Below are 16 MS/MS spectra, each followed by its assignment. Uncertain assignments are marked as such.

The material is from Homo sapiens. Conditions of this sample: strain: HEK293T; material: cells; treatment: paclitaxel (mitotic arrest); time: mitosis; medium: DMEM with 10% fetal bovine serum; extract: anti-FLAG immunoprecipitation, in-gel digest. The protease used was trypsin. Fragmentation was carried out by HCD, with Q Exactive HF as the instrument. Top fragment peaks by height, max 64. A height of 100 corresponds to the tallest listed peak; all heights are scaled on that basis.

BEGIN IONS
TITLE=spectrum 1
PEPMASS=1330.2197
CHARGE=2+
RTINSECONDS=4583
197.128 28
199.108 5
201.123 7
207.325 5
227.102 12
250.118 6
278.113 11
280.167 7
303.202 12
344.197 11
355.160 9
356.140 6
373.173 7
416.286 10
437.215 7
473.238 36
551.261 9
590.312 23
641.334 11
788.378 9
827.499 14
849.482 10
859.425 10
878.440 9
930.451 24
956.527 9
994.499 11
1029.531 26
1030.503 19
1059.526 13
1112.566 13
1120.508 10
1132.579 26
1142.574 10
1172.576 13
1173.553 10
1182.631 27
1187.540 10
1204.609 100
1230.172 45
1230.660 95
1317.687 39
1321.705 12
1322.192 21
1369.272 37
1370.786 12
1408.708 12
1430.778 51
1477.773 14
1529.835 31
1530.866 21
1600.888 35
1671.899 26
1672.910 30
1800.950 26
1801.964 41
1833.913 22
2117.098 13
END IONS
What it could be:
1) TVPVFESVEAAVLLPEEPVSQLGVK plus a sodium ion in place of a proton (+21.982 Da), site not determined (0.90)
Neutral mass: 2658.425 Da
Peak annotations:
- 201.123: b2
- 280.167: b3-H2O
- 303.202: y3
- 344.197: int. PVF
- 416.286: y4
- 473.238: int. PVFE
- 827.499: y8
- 956.527: y9
- 1059.526: b10
- 1112.566: b11-H2O
- 1204.609: y11
- 1230.172: y23++
- 1317.687: y12
- 1321.705: precursor-NH3++
- 1430.778: y13
- 1529.835: y14
- 1600.888: y15
- 1671.899: y16
- 1672.910: y16 M+1
- 1800.950: y17
- 1801.964: y17 M+1

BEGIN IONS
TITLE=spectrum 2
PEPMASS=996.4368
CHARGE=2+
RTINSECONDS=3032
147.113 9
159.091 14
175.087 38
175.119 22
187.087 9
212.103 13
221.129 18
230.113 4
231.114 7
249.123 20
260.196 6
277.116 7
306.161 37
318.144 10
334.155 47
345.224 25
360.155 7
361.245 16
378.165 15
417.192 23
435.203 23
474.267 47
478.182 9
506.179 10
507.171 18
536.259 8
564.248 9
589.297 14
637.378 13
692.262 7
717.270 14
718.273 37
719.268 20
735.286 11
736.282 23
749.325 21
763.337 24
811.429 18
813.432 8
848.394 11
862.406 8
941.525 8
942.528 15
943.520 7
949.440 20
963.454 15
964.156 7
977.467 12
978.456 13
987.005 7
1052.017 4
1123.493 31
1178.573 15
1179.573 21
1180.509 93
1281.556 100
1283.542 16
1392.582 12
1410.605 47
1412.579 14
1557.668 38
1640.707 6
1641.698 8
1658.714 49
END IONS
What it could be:
1) FWTFETGC[+71.0371]TVC[+57.0215]DEGLR (0.90)
Mass error: +1.9 ppm | Neutral mass: 1990.859 Da
Peak annotations:
- 159.091: imm. W
- 175.119: y1
- 221.129: int. TF-CO
- 231.114: int. TF-H2O
- 249.123: int. TF
- 277.116: int. FE
- 306.161: a2
- 334.155: b2
- 345.224: y3
- 360.155: int. TFE-H2O
- 378.165: int. TFE
- 417.192: b3-H2O
- 435.203: b3
- 474.267: y4
- 564.248: int. WTFE
- 589.297: y5
- 749.325: y6
- 848.394: y7
- 949.440: y8
- 1123.493: y9
- 1180.509: y10
- 1281.556: y11
- 1392.582: y12-H2O
- 1410.605: y12
- 1557.668: y13
- 1640.707: y14-H2O
- 1641.698: y14-NH3
- 1658.714: y14

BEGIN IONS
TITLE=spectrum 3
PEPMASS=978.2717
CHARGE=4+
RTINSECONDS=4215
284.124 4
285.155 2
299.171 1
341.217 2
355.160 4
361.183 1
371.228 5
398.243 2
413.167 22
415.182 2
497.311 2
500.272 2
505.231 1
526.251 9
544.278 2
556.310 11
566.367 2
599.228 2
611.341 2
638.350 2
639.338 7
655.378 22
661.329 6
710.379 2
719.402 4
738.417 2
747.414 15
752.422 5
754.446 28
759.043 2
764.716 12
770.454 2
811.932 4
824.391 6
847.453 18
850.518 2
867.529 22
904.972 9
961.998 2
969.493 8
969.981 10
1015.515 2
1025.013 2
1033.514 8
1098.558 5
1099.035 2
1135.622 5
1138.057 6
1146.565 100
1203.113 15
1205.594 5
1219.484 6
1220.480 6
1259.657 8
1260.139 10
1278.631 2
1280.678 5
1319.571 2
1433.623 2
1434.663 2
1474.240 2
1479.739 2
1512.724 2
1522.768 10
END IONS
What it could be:
1) [+57.0215]-TVLGQVVLPGEELLLPEQEDAEGPGGAVERPLSLNAR (0.40)
Neutral mass: 3909.058 Da
Peak annotations:
- 284.124: int. PGE
- 285.155: int. GQV
- 299.171: int. LGQ
- 355.160: int. PEQ
- 371.228: b3
- 398.243: int. VLGQ
- 413.167: int. PGEE
- 526.251: int. PGEEL
- 556.310: b5
- 599.228: int. PEQED
- 638.350: b6-NH3
- 639.338: int. PGEELL
- 655.378: b6
- 710.379: y14-NH3++
- 738.417: y15-H2O++
- 747.414: y15++
- 754.446: b7
- 764.716: y22+++
- 770.454: y7
- 811.932: y16++
- 847.453: y17++
- 850.518: b8-NH3
- 867.529: b8
- 904.972: y18++
- 969.493: y19++
- 1025.013: y20-NH3++
- 1033.514: y20++
- 1138.057: y22-NH3++
- 1146.565: y22++
- 1203.113: y23++
- 1259.657: y24++

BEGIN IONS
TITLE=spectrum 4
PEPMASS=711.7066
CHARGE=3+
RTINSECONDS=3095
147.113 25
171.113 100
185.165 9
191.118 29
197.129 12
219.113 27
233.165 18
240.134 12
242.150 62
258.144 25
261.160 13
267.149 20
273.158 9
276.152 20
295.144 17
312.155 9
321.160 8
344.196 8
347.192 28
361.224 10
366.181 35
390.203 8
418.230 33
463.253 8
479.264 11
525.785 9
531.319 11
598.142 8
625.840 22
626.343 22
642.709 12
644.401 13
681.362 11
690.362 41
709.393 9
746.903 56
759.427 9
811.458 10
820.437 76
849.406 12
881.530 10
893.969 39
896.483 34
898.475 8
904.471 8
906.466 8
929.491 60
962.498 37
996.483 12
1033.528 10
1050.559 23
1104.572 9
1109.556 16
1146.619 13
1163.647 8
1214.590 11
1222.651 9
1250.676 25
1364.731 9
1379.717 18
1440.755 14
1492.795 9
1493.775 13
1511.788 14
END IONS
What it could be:
1) AVAFFLESIAM[+57.0215]HDIIAAEK (0.55)
2) AVAFFLE[+57.0215]SIAMHDIIAAEK (0.15)
The peaks do not settle the modification site.
Neutral mass: 2132.098 Da
Peak annotations, assuming the first:
- 147.113: y1
- 171.113: b2
- 242.150: b3
- 258.144: y2-H2O
- 276.152: y2
- 347.192: y3
- 366.181: int. AFF
- 390.203: int. FLE
- 418.230: y4
- 479.264: int. AFFL
- 531.319: y5
- 625.840: y11-H2O++
- 626.343: y11-H2O++ M+1
- 644.401: y6
- 759.427: y7
- 893.969: b16++
- 896.483: y8
- 929.491: b17++
- 1250.676: y11-H2O

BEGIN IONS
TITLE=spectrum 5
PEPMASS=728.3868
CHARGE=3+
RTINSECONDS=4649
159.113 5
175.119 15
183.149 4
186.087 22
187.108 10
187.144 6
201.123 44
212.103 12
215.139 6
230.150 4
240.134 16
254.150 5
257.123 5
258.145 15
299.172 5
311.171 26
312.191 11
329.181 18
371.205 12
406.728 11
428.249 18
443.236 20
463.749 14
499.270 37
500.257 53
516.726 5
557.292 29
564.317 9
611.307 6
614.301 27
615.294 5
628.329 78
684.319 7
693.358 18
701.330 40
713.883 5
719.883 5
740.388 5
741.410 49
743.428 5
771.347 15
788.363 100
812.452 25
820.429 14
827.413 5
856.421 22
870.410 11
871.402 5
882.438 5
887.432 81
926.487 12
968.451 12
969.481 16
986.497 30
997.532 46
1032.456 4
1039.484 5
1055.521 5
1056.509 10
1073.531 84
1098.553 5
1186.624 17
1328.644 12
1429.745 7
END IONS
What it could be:
1) [+57.0215]-LSAVEAIANAISVVSSNGPGNR (0.65)
Neutral mass: 2182.139 Da
Peak annotations:
- 159.113: int. SV-CO
- 175.119: y1
- 186.087: int. AN
- 187.108: int. SV
- 201.123: int. IS
- 212.103: int. GPG
- 230.150: a2
- 240.134: b2-H2O
- 257.123: int. ANA
- 258.145: b2
- 299.172: int. IAN
- 311.171: b3-H2O
- 329.181: b3
- 428.249: b4
- 443.236: y4
- 500.257: y5
- 557.292: b5
- 614.301: y6
- 628.329: b6
- 701.330: y7
- 741.410: b7
- 788.363: y8
- 812.452: b8
- 870.410: y9-NH3
- 887.432: y9
- 926.487: b9
- 969.481: y10-NH3
- 986.497: y10
- 997.532: b10
- 1055.521: y11-H2O
- 1056.509: y11-NH3
- 1073.531: y11
- 1186.624: y12

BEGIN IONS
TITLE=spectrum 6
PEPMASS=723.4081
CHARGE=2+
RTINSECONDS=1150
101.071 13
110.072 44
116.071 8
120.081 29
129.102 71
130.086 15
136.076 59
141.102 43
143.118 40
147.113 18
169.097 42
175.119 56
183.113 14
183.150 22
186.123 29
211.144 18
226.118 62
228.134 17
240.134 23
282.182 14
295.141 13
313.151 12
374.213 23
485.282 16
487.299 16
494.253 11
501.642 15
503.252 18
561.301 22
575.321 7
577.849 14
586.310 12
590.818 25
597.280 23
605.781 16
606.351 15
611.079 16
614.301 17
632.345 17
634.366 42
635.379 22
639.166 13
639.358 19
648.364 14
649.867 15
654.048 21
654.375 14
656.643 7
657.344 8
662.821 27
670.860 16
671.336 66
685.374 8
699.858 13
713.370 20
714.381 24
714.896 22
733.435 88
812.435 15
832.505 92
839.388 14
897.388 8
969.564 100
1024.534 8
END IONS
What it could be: not identified
Neutral mass: 1444.802 Da

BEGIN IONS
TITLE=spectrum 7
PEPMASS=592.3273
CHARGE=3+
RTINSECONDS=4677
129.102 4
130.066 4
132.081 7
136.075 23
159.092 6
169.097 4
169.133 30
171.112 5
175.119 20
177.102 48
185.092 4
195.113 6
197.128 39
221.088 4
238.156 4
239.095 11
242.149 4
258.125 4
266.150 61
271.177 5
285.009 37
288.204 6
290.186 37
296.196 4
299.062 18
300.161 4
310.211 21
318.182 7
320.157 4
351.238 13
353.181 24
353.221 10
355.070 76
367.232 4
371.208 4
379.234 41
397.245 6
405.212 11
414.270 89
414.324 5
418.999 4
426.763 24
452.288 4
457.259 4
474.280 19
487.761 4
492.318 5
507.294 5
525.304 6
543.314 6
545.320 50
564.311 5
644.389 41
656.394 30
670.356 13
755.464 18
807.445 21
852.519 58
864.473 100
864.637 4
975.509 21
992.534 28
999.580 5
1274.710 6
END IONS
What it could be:
1) [+57.0215]-FLSPPALQGYVAWLR (0.75)
Neutral mass: 1773.960 Da
Peak annotations:
- 136.075: imm. Y
- 159.092: imm. W
- 175.119: y1
- 177.102: a1
- 266.150: int. PPA
- 271.177: y2-NH3
- 288.204: y2
- 290.186: a2
- 318.182: b2
- 353.181: int. SPPA
- 371.208: int. AWL
- 379.234: int. PPAL
- 405.212: b3
- 457.259: y3-NH3
- 474.280: y3
- 507.294: int. PPALQ
- 545.320: y4
- 564.311: int. PPALQG
- 644.389: y5
- 670.356: b6
- 807.445: y6
- 864.473: y7
- 975.509: y8-NH3
- 992.534: y8

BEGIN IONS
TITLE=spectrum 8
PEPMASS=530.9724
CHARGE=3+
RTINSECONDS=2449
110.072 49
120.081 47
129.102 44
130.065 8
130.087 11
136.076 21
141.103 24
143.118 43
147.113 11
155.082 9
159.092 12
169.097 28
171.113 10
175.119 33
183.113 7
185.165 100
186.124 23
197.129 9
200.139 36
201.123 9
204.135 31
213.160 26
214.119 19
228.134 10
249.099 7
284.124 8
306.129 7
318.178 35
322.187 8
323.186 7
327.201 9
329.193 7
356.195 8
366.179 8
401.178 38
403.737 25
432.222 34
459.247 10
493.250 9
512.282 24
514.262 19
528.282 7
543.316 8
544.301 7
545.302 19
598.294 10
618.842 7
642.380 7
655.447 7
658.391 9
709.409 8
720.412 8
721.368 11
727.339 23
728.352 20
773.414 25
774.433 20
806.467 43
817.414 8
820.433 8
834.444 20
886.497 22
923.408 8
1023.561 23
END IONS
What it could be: no peptide assigned
Neutral mass: 1589.895 Da

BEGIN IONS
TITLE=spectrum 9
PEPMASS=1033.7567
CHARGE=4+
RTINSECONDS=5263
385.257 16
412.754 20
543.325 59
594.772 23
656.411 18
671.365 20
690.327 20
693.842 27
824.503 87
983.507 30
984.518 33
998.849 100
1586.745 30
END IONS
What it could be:
1) LSSSDSIGPDVTDILSDIAEEASKLPSTSDDC[+57.0215]PAIGTPLR via the M+2 peak (0.60)
Neutral mass: 4130.998 Da (M+2 peak)
Peak annotations:
- 385.257: y3
- 412.754: y8++
- 543.325: y5
- 656.411: y6
- 690.327: b7
- 824.503: y8
- 984.518: y9
- 1586.745: y15

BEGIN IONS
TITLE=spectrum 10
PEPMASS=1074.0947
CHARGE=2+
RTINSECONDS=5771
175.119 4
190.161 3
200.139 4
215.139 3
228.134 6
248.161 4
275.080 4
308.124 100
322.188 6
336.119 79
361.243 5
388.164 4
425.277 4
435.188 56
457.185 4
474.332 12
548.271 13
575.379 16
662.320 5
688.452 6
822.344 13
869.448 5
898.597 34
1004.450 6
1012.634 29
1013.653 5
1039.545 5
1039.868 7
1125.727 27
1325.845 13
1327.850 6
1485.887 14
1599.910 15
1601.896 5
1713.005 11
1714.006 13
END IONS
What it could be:
1) [+57.0215]-DYVLNC[+57.0215]SILNPLLTLLTK (0.70)
Neutral mass: 2146.175 Da
Peak annotations:
- 200.139: int. LN-CO
- 215.139: int. LT
- 228.134: int. LN
- 248.161: y2
- 275.080: int. NC[+57.0215]
- 308.124: a2
- 336.119: b2
- 361.243: y3
- 388.164: int. LNC[+57.0215]
- 425.277: int. PLLT
- 435.188: b3
- 474.332: y4
- 548.271: b4
- 575.379: y5
- 662.320: b5
- 688.452: y6
- 822.344: b6
- 898.597: y8
- 1004.450: b8-H2O
- 1012.634: y9
- 1125.727: y10
- 1325.845: y12
- 1485.887: y13
- 1599.910: y14
- 1713.005: y15
- 1714.006: y15 M+1

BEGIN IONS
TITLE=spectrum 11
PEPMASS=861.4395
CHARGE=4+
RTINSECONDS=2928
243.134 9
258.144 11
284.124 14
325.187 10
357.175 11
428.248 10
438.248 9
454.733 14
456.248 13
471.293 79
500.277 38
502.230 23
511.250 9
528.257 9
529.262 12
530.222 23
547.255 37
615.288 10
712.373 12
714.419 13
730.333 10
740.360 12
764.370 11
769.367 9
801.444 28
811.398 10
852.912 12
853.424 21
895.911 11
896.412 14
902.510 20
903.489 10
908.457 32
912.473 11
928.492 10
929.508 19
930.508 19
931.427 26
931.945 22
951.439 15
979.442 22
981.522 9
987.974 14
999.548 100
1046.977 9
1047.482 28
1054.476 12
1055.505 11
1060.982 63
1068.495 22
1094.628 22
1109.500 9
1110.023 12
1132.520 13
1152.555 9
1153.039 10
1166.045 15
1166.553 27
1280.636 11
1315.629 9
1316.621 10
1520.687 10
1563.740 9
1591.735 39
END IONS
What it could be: no reliable match
Neutral mass: 3441.729 Da

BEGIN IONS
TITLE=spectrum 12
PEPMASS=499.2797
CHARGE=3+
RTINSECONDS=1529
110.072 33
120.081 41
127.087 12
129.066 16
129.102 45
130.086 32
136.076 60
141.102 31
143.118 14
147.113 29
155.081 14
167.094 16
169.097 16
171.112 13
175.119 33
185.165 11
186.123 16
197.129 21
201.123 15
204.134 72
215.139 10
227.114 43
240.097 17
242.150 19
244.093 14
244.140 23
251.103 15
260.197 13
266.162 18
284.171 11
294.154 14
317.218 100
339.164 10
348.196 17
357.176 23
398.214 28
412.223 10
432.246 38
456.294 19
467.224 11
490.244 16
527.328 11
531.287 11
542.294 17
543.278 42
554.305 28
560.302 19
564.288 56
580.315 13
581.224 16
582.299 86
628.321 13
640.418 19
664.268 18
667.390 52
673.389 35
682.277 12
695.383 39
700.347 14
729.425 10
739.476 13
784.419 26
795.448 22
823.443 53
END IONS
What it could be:
1) SRPGPSLQIQD[+57.0215]LK (0.70)
Neutral mass: 1494.817 Da
Peak annotations:
- 129.102: y1-H2O
- 130.086: y1-NH3
- 147.113: y1
- 227.114: b2-NH3
- 244.140: b2
- 260.197: y2
- 339.164: int. PGPS
- 348.196: b7++
- 398.214: b4
- 412.223: b8++
- 432.246: y3
- 542.294: y4-H2O
- 543.278: y4-NH3
- 554.305: a6
- 560.302: y4
- 564.288: b6-H2O
- 582.299: b6
- 667.390: a7
- 673.389: y5
- 695.383: b7
- 784.419: y6-NH3
- 795.448: a8
- 823.443: b8

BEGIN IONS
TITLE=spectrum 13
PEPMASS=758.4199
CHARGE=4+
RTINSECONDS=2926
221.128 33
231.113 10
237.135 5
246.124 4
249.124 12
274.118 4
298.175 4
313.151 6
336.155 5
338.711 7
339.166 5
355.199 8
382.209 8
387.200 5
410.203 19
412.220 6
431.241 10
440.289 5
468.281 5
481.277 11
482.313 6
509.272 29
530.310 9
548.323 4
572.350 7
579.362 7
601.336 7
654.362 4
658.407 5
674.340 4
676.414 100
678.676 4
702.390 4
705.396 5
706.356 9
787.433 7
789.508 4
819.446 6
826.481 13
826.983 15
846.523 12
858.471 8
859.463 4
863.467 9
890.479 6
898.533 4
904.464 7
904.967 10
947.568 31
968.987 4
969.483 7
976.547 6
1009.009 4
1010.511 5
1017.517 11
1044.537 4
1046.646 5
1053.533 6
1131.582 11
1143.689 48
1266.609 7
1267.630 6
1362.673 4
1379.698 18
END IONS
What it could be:
1) TFSWASVTSK[+57.0215]NLPPSGAVPVTGIPPHVVK (0.35)
Neutral mass: 3029.650 Da
Peak annotations:
- 221.128: a2
- 231.113: b2-H2O
- 237.135: int. HV
- 246.124: int. SW-CO
- 249.124: b2
- 274.118: int. SW
- 298.175: int. PVT
- 313.151: int. PSGA
- 336.155: b3
- 338.711: y6++
- 339.166: int. PPSG
- 355.199: int. PVTG
- 387.200: int. SK[+57.0215]N
- 410.203: int. PPSGA
- 412.220: int. PSGAV
- 431.241: int. PPHV
- 468.281: int. PVTGI
- 482.313: y4
- 509.272: int. PPSGAV
- 530.310: int. PPHVV
- 572.350: y11++
- 579.362: y5
- 676.414: y6
- 826.481: y17++
- 826.983: y17++ M+1
- 846.523: y8
- 947.568: y9
- 1046.646: y10
- 1143.689: y11
- 1266.609: b11
- 1362.673: b12-NH3
- 1379.698: b12

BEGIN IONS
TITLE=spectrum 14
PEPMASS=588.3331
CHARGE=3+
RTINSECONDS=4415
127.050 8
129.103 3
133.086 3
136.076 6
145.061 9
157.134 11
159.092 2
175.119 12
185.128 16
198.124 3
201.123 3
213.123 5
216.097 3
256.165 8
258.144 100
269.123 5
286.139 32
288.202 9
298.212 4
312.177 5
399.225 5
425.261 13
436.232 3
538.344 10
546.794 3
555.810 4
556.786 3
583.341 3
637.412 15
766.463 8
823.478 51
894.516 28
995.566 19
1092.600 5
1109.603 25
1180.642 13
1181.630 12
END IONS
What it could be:
1) [+57.0215]-DLIALANTAGEVLLHR (0.60)
2) D[+57.0215]LIALANTAGEVLLHR (0.10)
The peaks do not settle the modification site.
Neutral mass: 1761.977 Da
Peak annotations, assuming the first:
- 145.061: a1
- 157.134: int. IA-CO
- 175.119: y1
- 185.128: int. IA
- 216.097: int. NT
- 256.165: int. ALA
- 258.144: a2
- 286.139: b2
- 298.212: int. LIA
- 312.177: y2
- 399.225: b3
- 425.261: y3
- 538.344: y4
- 546.794: y10-NH3++
- 583.341: b5
- 637.412: y5
- 766.463: y6
- 823.478: y7
- 894.516: y8
- 995.566: y9
- 1109.603: y10
- 1180.642: y11

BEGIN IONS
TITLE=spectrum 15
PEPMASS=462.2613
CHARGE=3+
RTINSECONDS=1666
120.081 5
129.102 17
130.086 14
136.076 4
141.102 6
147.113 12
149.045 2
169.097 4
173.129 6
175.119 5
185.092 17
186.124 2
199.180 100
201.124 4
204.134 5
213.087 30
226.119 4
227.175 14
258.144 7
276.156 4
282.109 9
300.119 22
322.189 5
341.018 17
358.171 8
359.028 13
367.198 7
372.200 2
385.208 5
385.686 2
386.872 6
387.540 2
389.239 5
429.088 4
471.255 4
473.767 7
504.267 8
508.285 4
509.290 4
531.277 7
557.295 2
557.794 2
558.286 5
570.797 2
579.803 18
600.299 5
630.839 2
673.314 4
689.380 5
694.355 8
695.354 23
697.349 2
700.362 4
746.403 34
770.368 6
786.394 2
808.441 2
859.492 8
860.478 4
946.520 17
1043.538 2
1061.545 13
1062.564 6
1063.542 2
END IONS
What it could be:
1) LIPDSIGK[+57.0215]DIEK (0.75)
Neutral mass: 1383.762 Da
Peak annotations:
- 129.102: y1-H2O
- 130.086: y1-NH3
- 147.113: y1
- 173.129: int. SI-CO
- 185.092: int. PD-CO
- 199.180: a2
- 201.124: int. SI
- 213.087: int. PD
- 227.175: b2
- 258.144: y2-H2O
- 276.156: y2
- 282.109: int. PDS-H2O
- 300.119: int. PDS
- 358.171: int. GK[+57.0215]D
- 386.872: y10+++
- 389.239: y3
- 471.255: int. IGK[+57.0215]D
- 473.767: y8++
- 504.267: y4
- 531.277: y9++
- 570.797: y10-H2O++
- 579.803: y10++
- 689.380: y5
- 746.403: y6
- 859.492: y7
- 946.520: y8
- 1043.538: y9-H2O
- 1061.545: y9

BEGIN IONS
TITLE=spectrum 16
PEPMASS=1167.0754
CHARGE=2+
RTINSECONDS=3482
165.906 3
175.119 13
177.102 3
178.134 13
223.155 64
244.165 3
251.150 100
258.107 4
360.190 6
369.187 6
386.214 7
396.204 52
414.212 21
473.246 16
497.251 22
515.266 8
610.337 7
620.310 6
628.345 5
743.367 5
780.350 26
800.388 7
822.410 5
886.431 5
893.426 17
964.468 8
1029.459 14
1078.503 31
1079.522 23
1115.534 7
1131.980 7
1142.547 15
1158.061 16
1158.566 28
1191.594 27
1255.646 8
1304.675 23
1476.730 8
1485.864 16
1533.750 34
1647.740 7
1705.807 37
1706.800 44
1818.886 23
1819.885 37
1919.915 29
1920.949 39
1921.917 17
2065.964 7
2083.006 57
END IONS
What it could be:
1) HLYTLD[+57.0215]GGDIINALC[+57.0215]FSPNR (0.40)
2) HLYTLDGGD[+57.0215]IINALC[+57.0215]FSPNR (0.35)
The peaks do not settle the modification site.
Neutral mass: 2332.136 Da
Peak annotations, assuming the first:
- 175.119: y1
- 223.155: a2
- 251.150: b2
- 369.187: y3-NH3
- 386.214: y3
- 396.204: b3-H2O
- 414.212: b3
- 473.246: y4
- 497.251: b4-H2O
- 515.266: b4
- 610.337: b5-H2O
- 620.310: y5
- 628.345: b5
- 780.350: y6
- 800.388: b6
- 893.426: y7
- 964.468: y8
- 1029.459: b9
- 1078.503: y9
- 1142.547: b10
- 1158.061: precursor-H2O++
- 1158.566: precursor-NH3++
- 1191.594: y10
- 1255.646: b11
- 1304.675: y11
- 1476.730: y13
- 1533.750: y14
- 1705.807: y15
- 1706.800: y15 M+1
- 1818.886: y16
- 1819.885: y16 M+1
- 1919.915: y17
- 2065.964: y18-NH3
- 2083.006: y18